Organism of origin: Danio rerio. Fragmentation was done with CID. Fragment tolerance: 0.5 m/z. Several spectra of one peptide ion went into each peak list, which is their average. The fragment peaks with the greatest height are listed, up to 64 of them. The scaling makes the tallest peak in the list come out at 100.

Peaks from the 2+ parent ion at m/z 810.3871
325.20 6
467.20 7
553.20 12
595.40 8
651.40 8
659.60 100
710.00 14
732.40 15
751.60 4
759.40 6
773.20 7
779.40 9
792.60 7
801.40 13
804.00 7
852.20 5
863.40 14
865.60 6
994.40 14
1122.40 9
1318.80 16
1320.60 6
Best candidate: TTVPVQMMHQYER
Confidence: near certain
Competing matches: none found
Modified residues: none | Theoretical neutral mass: 1618.7596 Da | Order not fixed by the main ion series: T1-V3, P4-V5, Y11-R13
Fragment matches:
- 467.20: y3
- 595.40: y4
- 659.60: y10²⁺
- 732.40: y5
- 801.40: precursor-H2O²⁺
- 863.40: y6
- 994.40: y7
- 1122.40: y8
- 1318.80: y10